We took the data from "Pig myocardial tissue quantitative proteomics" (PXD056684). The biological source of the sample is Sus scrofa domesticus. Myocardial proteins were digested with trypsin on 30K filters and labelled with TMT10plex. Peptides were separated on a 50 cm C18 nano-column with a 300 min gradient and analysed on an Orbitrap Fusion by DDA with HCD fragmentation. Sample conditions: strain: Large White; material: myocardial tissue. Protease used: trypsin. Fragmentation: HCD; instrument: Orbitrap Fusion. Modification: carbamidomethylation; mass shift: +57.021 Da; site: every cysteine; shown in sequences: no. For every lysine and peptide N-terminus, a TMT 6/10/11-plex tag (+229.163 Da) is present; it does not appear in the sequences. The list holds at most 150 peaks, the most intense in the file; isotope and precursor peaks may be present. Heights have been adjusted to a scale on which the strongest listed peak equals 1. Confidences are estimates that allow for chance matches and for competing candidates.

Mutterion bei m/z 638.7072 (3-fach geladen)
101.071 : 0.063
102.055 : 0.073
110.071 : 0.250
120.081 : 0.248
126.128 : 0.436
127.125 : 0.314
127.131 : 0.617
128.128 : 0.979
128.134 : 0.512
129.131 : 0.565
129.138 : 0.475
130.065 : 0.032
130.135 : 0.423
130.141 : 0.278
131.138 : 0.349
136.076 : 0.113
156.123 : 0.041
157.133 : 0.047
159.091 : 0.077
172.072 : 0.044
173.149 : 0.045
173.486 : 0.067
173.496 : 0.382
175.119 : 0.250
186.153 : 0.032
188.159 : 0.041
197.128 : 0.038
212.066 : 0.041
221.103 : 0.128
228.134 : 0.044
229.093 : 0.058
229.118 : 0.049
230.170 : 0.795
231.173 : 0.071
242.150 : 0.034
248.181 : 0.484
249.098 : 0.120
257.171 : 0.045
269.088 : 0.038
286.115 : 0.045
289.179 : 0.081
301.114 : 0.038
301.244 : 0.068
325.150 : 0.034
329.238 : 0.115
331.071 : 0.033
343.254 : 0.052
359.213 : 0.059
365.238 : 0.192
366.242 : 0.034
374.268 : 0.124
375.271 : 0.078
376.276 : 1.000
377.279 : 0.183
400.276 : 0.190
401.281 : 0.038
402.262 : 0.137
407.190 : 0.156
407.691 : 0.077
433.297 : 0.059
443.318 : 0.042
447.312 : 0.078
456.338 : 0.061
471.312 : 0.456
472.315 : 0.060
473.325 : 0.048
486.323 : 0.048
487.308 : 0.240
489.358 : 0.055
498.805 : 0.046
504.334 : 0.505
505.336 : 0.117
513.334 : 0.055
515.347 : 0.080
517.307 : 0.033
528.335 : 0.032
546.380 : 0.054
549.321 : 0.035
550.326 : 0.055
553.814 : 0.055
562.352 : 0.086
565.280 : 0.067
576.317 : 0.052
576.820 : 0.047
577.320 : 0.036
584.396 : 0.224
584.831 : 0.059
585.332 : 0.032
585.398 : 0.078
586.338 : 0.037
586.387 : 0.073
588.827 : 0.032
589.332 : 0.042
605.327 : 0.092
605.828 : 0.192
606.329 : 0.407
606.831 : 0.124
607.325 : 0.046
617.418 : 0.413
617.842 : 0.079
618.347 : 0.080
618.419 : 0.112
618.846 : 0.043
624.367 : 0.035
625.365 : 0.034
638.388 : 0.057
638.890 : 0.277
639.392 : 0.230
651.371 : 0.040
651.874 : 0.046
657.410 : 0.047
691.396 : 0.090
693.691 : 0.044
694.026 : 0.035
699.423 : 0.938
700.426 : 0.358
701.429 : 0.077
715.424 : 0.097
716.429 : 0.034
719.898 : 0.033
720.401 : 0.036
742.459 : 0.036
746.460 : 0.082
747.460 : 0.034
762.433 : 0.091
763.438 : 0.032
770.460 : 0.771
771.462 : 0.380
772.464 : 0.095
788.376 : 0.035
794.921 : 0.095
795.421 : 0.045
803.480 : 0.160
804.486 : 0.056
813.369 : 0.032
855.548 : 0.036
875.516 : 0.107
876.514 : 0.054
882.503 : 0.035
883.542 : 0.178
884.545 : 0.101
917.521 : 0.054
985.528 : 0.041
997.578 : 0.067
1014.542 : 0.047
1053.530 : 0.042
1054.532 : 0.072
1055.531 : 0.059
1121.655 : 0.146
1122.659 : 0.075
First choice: VAAIDALNNGELQK
P(correct): 99%
Elemental formula: C78[13C]8H146N20[15N]2O26
Precursor mass error: +0.5 ppm
Cleavages seen: 13 of 13
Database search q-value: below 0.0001
Protein's organism: Sus scrofa
Observed mass: 1913.100 Da
What each peak is:
ion	m/z
y1	376.276
tag reporter	128.128
b5	699.423
cleaved tag	230.170
b6	770.460
tag reporter	127.131
tag reporter	129.131
tag reporter	128.134
y2	504.334
tag reporter	129.138
b3	471.312
tag reporter	126.128
tag reporter	130.135
y3	617.418
b6 13C	771.462
b5 13C	700.426
tag reporter	131.138
tag reporter	127.125
tag reporter	130.141
y2-17	487.308
b4	584.396
b2	400.276
y1 13C	377.279
b7	883.542
y5	803.480
y2 13C	505.336
b1	329.238
y3 13C	618.419
b7 13C	884.545
b6 13C2	772.464
y4	746.460
b4 13C	585.398
b5 13C2	701.429
immonium E	102.055
cleaved tag 13C	231.173
a1	301.244
b8	997.578
immonium Q	101.071
b3 13C	472.315
internal NN	229.093
y5 13C	804.486
y6	917.521
internal ID	229.118
y2-18	486.323
y7-17	1014.542
internal NNG	286.115
internal LN	228.134
internal NG	172.072
a3	443.318
b2 13C	401.281
internal NGE	301.114
a7	855.548
internal LQ	242.150
y4 13C	747.460